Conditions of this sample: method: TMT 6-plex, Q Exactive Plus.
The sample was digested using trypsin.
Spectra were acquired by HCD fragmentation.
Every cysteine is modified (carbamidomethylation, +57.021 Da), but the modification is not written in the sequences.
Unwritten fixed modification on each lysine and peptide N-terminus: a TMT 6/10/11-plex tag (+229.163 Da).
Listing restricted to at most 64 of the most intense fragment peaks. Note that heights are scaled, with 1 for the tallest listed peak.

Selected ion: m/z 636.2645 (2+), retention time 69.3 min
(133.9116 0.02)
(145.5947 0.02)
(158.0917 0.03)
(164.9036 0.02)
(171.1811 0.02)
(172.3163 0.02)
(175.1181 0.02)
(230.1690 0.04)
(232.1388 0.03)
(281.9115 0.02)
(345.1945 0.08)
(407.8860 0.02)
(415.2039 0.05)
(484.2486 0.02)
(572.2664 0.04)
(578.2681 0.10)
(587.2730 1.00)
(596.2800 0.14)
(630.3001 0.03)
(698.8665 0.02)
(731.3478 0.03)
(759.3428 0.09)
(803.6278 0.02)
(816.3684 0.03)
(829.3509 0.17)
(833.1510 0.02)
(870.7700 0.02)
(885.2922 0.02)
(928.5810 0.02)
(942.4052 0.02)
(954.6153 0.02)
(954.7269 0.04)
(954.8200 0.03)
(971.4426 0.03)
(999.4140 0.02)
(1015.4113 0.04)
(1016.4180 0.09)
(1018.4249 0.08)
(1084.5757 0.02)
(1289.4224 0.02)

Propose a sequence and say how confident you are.
DGGGGGEGGS(+79.97)GR
Est. probability: 0.99

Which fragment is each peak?
175.12 -> y1; 232.14 -> y2; 345.19 -> b1; 630.30 -> b6; 759.34 -> b7; 816.37 -> b8; 158.09 -> y1-NH3; 415.20 -> y5-H3PO4; 829.35 -> y11-H3PO4; 942.41 -> b10-H3PO4; 731.35 -> a7; 587.27 -> p-H3PO4++; 230.17 -> whole tag

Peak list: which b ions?
b1, b6, b7 and b8.

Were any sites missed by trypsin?
The peptide contains none.